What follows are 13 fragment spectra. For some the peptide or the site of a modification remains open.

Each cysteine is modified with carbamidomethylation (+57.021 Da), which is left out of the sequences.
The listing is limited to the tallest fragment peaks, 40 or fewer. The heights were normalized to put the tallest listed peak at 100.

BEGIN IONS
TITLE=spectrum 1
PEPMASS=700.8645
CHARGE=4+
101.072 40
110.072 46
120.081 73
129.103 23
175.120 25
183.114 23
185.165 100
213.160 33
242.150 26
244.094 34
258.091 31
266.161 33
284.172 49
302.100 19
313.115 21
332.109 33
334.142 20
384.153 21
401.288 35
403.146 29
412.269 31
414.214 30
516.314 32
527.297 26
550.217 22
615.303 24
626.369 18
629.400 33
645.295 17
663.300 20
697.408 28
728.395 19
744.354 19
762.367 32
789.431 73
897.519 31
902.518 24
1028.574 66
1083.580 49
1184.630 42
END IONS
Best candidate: IVTDDAFLQVDQSALTGESLAVDKHK
Assignment confidence: very likely, 90%
PTMs: none | Theoretical neutral mass: 2799.4291 Da | Error: -0.1 ppm | Source protein: Plasma membrane ATPase (pma-1, P07038)
Identified fragments: 185.165 (a(2)), 120.081 (F immonium), 1083.580 (y(10)), 284.172 (y(2)), 110.072 (H immonium), 1184.630 (y(11)), 101.072 (Q immonium), 244.094 (int(DQ)), 213.160 (b(2)), 266.161 (y(2)-H2O), 332.109 (int(TDD)), 762.367 (b(7)), 897.519 (y(8)), 412.269 (y(3)), 403.146 (int(TDDA)), 697.408 (y(6)), 242.150 (int(LQ)), 527.297 (y(4)), 615.303 (b(6)), 129.103 (y(1)-H2O), 334.142 (int(DAF)), 728.395 (y(14)²⁺), 302.100 (int(DDA)), 744.354 (b(7)-H2O), 626.369 (y(5))

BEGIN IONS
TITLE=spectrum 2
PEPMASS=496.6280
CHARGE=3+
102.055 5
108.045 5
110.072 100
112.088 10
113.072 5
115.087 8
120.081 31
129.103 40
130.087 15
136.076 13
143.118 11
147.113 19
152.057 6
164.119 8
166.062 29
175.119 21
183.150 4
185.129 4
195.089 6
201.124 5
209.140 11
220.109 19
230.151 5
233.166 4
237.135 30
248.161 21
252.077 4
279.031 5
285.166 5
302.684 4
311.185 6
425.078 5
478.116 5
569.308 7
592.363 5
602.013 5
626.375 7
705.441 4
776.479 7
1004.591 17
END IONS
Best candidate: VHPGRPIAIALDTK
Assignment confidence: toss-up, 60%
Identified fragments: 110.072 (H immonium), 129.103 (y(1)-H2O), 237.135 (b(2)), 248.161 (y(2)), 147.113 (y(1)), 130.087 (y(1)-NH3), 209.140 (a(2)), 112.088 (R-NH3 immonium), 626.375 (y(12)²⁺), 311.185 (int(PGR)), 230.151 (y(2)-H2O), 185.129 (int(IA))

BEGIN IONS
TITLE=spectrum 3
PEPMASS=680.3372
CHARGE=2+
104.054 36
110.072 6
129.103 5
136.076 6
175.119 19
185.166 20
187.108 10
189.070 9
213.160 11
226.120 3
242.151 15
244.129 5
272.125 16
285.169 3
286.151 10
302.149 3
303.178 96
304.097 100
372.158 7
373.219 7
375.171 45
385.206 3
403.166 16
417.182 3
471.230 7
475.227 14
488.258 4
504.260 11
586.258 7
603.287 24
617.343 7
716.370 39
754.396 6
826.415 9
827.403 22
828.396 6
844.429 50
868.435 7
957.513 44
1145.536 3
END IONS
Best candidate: MGDVIQLQGDQR
Assignment confidence: near certain, 99%
PTMs: none | Theoretical neutral mass: 1358.6612 Da | Error: -1.0 ppm | Source protein: Translation factor sui1 (NCU01981, Q7SE79)
Identified fragments: 304.097 (b(3)), 303.178 (y(2)), 844.429 (y(7)), 375.171 (a(4)), 957.513 (y(8)), 716.370 (y(6)), 104.054 (M immonium), 603.287 (y(5)), 827.403 (y(7)-NH3), 185.166 (int(VI-CO)), 175.119 (y(1)), 403.166 (b(4)), 272.125 (int(GDV)), 242.151 (int(IQ)), 475.227 (y(4)), 213.160 (int(VI)), 286.151 (y(2)-NH3), 826.415 (y(7)-H2O), 189.070 (b(2)), 586.258 (y(5)-NH3), 285.169 (y(2)-H2O), 385.206 (int(GDVI))

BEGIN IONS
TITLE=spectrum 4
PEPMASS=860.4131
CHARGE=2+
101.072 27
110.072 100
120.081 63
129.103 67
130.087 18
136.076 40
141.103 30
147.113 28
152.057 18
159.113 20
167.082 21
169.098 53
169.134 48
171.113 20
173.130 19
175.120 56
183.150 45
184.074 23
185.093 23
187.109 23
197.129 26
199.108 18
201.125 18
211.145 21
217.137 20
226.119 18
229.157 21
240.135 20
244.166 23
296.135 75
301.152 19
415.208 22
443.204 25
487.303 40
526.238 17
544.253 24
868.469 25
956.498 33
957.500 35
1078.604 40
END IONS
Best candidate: TGHFTPIPAGSS(+79.97)PSKR
Assignment confidence: likely, 80%
Lower-ranked matches: TGHFTPIPAGS(+79.97)SPSKR (long shot, 10%)
Localization is not certain.
Source protein: H/ACA ribonucleoprotein complex subunit CBF5 (NCU01290, Q1K6T3)
Identified fragments (best match): 110.072 (H immonium), 296.135 (b(3)), 120.081 (F immonium), 175.120 (y(1)), 1078.604 (y(11)-H3PO4), 487.303 (y(4)), 443.204 (b(4)), 868.469 (y(9)-H3PO4), 544.253 (b(5)), 415.208 (a(4)), 226.119 (int(PAG)), 526.238 (b(5)-H2O)

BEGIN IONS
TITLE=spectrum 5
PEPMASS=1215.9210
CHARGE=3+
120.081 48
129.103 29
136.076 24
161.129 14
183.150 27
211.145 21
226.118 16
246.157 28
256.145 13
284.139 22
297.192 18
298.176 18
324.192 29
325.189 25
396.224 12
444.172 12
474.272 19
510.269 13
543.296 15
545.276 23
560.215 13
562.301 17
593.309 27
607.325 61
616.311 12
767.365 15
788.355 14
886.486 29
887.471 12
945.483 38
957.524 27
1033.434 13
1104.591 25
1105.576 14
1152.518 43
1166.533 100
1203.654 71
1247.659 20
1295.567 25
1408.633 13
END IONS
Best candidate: KVGYNPAGVAFVPISGFNGDNM(+15.99)LEPSTNCPWYK
Assignment confidence: toss-up, 60%
Identified fragments: 1203.654 (b(12)), 120.081 (F immonium), 1152.518 (y(9)), 886.486 (b(9)), 129.103 (y(1)-H2O), 593.309 (y(4)), 957.524 (b(10)), 1104.591 (b(11)), 325.189 (int(PAGV)), 136.076 (Y immonium), 545.276 (b(5)-NH3), 211.145 (b(2)-NH3), 298.176 (int(PIS)), 562.301 (b(5)), 226.118 (int(PAG)), 543.296 (int(PAGVAF)), 560.215 (int(PSTNC)), 396.224 (int(PAGVA)), 616.311 (int(PISGFN)), 444.172 (int(CPW))

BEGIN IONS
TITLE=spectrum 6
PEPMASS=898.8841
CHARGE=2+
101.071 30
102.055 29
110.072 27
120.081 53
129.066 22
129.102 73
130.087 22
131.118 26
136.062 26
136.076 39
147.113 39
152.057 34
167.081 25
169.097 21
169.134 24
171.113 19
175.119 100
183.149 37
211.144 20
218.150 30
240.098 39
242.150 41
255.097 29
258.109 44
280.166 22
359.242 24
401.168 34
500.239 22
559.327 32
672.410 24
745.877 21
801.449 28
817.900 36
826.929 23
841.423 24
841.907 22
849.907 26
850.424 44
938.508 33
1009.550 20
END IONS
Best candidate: S(+79.97)GSM(+15.99)SQNAHEIAEALR
Assignment confidence: toss-up, 50%
Lower-ranked matches: SGSM(+15.99)S(+79.97)QNAHEIAEALR (long shot, 25%); SGS(+79.97)M(+15.99)SQNAHEIAEALR (long shot, 10%)
Localization is not certain.
Source protein: ER to Golgi transporter (NCU05453, Q1K8R1)
Identified fragments (best match): 175.119 (y(1)), 938.508 (y(8)), 559.327 (y(5)), 101.071 (Q immonium), 102.055 (E immonium), 801.449 (y(7)), 110.072 (H immonium), 849.907 (precursor-H3PO4²⁺), 672.410 (y(6)), 359.242 (y(3)), 1009.550 (y(9))

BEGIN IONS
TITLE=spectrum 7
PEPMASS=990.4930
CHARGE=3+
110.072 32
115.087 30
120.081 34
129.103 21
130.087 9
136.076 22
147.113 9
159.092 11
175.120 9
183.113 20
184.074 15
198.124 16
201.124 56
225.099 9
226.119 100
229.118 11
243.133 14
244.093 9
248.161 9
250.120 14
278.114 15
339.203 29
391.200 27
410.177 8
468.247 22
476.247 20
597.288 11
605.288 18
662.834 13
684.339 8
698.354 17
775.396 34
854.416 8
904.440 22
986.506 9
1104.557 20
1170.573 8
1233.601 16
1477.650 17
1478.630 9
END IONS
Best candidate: EVPQLEELYISHNALESLEGLENNTK
Assignment confidence: very likely, 90%
PTMs: none | Theoretical neutral mass: 2968.4666 Da | Error: -3.2 ppm | Source protein: Protein phosphatase PP1 regulatory subunit sds22 (NCU08385, Q7SD66)
Identified fragments: 201.124 (a(2)), 775.396 (y(7)), 110.072 (H immonium), 339.203 (int(PQL)), 904.440 (y(8)), 468.247 (int(PQLE)), 136.076 (Y immonium), 129.103 (y(1)-H2O), 1104.557 (y(10)), 476.247 (y(4)), 605.288 (y(5)), 1233.601 (y(11)), 597.288 (int(PQLEE)), 229.118 (b(2)), 248.161 (y(2)), 147.113 (y(1)), 130.087 (y(1)-NH3), 410.177 (int(SHNA))

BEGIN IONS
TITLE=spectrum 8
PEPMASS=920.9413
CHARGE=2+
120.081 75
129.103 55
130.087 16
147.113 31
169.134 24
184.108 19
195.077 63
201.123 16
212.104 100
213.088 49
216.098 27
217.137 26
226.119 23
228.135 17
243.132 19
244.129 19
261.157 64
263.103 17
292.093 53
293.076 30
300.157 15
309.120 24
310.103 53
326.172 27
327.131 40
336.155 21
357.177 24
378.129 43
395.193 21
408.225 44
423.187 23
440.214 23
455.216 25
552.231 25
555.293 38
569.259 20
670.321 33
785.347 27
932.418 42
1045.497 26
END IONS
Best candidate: NPDLENLLFDDFFNK
Assignment confidence: near certain, 99%
PTMs: none | Theoretical neutral mass: 1839.8679 Da | Error: +0.1 ppm | Source protein: 6-phosphogluconate dehydrogenase, decarboxylating (ppm-2, Q7SFZ4)
Identified fragments: 212.104 (b(2)), 120.081 (F immonium), 261.157 (y(2)), 195.077 (b(2)-NH3), 129.103 (y(1)-H2O), 310.103 (b(3)-NH3), 213.088 (int(PD)), 408.225 (y(3)), 378.129 (int(FDD)), 932.418 (y(7)), 327.131 (b(3)), 555.293 (y(4)), 670.321 (y(5)), 147.113 (y(1)), 785.347 (y(6)), 326.172 (int(PDL)), 1045.497 (y(8)), 455.216 (int(PDLE)), 552.231 (b(5)-NH3), 357.177 (int(LEN)), 309.120 (b(3)-H2O), 423.187 (b(4)-NH3), 440.214 (b(4)), 569.259 (b(5)), 243.132 (int(LE)), 244.129 (y(2)-NH3), 184.108 (a(2)), 263.103 (int(FD)), 228.135 (int(NL)), 130.087 (y(1)-NH3)

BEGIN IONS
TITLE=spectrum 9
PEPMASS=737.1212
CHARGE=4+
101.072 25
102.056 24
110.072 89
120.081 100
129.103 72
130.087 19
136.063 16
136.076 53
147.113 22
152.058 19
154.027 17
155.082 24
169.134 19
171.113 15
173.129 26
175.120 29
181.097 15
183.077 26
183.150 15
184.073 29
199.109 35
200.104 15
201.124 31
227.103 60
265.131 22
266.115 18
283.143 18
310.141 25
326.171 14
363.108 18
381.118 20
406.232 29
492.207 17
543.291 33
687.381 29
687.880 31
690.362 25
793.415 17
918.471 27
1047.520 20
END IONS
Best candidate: QAT(+79.97)PEVTTVERPLPVSLEDLFHGTTK
Assignment confidence: very likely, 85%
PTMs: phosphorylation on T3 | Theoretical neutral mass: 2944.4583 Da | Error: -0.9 ppm | Source protein: SIS1 (NCU03732, Q1K7X6)
Identified fragments: 120.081 (F immonium), 110.072 (H immonium), 129.103 (y(1)-H2O), 227.103 (int(PE)), 199.109 (int(PE-CO)), 543.291 (y(5)), 201.124 (int(VT)), 406.232 (y(4)), 918.471 (y(8)), 183.077 (b(2)-NH3), 173.129 (int(VT-CO)), 690.362 (y(6)), 101.072 (a(1)), 102.056 (E immonium), 147.113 (y(1)), 1047.520 (y(9)), 381.118 (b(3)), 130.087 (y(1)-NH3), 283.143 (b(3)-H3PO4), 363.108 (b(3)-H2O), 200.104 (b(2)), 326.171 (int(PEV))

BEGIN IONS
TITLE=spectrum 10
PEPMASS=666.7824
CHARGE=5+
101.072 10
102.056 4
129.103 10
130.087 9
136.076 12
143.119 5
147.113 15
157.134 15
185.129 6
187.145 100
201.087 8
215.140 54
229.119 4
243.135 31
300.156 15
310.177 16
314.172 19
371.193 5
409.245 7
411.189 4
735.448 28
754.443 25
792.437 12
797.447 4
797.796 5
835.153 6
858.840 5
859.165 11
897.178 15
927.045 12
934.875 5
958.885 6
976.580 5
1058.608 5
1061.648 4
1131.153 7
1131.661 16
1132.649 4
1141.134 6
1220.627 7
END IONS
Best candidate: TLLEAIDAIEPPKRPTDKPLRLPLQDVYK
Assignment confidence: very likely, 90%
PTMs: none | Theoretical neutral mass: 3328.8759 Da | Error: -0.1 ppm | Source protein: Elongation factor 1-alpha (tef-1, Q01372)
Identified fragments: 187.145 (a(2)), 215.140 (b(2)), 243.135 (int(LE)), 735.448 (y(12)²⁺), 754.443 (y(19)³⁺), 314.172 (int(LEA)), 1131.661 (y(9)), 310.177 (y(2)), 157.134 (int(AI-CO)), 300.156 (int(AID)), 897.178 (y(23)³⁺), 147.113 (y(1)), 136.076 (Y immonium), 101.072 (Q immonium), 129.103 (y(1)-H2O), 130.087 (y(1)-NH3), 201.087 (int(EA)), 1131.153 (y(19)²⁺), 409.245 (y(3)), 185.129 (int(AI)), 835.153 (y(21)³⁺), 371.193 (int(AIDA)), 858.840 (y(22)³⁺), 934.875 (y(24)³⁺), 229.119 (int(ID)), 102.056 (E immonium)

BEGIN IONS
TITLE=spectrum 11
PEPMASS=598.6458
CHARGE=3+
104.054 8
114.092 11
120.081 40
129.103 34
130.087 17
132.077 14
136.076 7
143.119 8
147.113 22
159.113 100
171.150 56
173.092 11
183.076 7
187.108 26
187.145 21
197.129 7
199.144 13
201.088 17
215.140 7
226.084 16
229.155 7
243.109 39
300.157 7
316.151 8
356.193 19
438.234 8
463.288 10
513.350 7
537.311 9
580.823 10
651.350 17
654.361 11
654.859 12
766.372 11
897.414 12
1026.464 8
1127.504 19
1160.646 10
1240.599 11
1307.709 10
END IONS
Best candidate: VVNQLLTEMDGMTSKK
Assignment confidence: near certain, 99%
PTMs: none | Theoretical neutral mass: 1792.9063 Da | Error: +5.2 ppm | Source protein: Cell division control protein Cdc48 (NCU00018, U9W4Q2)
Identified fragments: 171.150 (a(2)), 129.103 (y(1)-H2O), 147.113 (y(1)), 356.193 (int(NQL)), 1127.504 (y(10)), 651.350 (y(6)), 130.087 (y(1)-NH3), 199.144 (b(2)), 897.414 (y(8)), 766.372 (y(7)), 1240.599 (y(11)), 463.288 (y(4)), 537.311 (b(5)-NH3), 1026.464 (y(9)), 104.054 (M immonium)

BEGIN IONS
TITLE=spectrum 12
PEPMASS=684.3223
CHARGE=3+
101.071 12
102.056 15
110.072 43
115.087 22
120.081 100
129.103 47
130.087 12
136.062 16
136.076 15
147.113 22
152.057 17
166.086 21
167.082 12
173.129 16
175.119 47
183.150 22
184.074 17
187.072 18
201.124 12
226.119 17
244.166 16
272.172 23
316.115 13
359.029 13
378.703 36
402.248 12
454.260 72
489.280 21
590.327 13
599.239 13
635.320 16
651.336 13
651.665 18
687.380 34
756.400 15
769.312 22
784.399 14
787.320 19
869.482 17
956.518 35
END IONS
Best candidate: MAGMHASTPISLS(+79.97)PTSGGIR
Assignment confidence: near certain, 99%
PTMs: phosphorylation on S13 | Theoretical neutral mass: 2049.9377 Da | Error: +3.6 ppm | Source protein: Glucan 1, 4-alpha-glucosidase (NCU01509, F5HD64)
Identified fragments: 175.119 (y(1)), 110.072 (H immonium), 378.703 (y(8)-H3PO4²⁺), 956.518 (y(10)-H3PO4), 687.380 (y(7)), 769.312 (b(8)-H2O), 489.280 (y(5)), 787.320 (b(8)), 651.665 (precursor-H3PO4³⁺), 869.482 (y(9)-H3PO4), 756.400 (y(8)-H3PO4), 590.327 (y(6)), 599.239 (b(6)), 402.248 (y(4))

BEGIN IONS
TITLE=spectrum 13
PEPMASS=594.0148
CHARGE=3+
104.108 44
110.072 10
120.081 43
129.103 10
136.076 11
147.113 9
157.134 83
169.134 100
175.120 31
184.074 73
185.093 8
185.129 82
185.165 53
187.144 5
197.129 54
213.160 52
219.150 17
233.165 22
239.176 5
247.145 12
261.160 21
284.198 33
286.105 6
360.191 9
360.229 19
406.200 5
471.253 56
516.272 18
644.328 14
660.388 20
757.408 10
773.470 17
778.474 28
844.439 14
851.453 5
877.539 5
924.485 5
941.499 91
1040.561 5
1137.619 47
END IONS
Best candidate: AIVIFVPVPSLQGFHR
Assignment confidence: near certain, 99%
PTMs: none | Theoretical neutral mass: 1779.0196 Da | Error: +1.7 ppm | Source protein: Small ribosomal subunit protein eS7 (crp-15, O43105)
Identified fragments: 169.134 (int(VP-CO)), 941.499 (y(8)), 157.134 (a(2)), 185.129 (b(2)), 471.253 (y(8)²⁺), 197.129 (int(VP)), 185.165 (int(IV-CO)), 213.160 (int(IV)), 1137.619 (y(10)), 120.081 (F immonium), 284.198 (b(3)), 175.120 (y(1)), 233.165 (int(IF-CO)), 261.160 (int(IF)), 360.229 (int(VIF)), 516.272 (y(4)), 219.150 (int(FV-CO)), 844.439 (y(7)), 644.328 (y(5)), 247.145 (int(FV)), 757.408 (y(6)), 110.072 (H immonium), 185.093 (int(PS)), 1040.561 (y(9))

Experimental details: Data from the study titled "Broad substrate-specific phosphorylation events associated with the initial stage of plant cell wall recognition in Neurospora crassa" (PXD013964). Organism: Neurospora crassa. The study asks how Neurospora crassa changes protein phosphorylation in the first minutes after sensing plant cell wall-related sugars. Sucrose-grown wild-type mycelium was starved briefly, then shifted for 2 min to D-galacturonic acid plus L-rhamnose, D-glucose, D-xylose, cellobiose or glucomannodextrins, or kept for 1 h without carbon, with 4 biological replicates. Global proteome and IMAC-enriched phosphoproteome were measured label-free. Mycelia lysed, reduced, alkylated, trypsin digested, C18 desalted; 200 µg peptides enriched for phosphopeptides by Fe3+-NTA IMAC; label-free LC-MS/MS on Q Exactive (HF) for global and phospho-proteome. The digest was prepared with trypsin.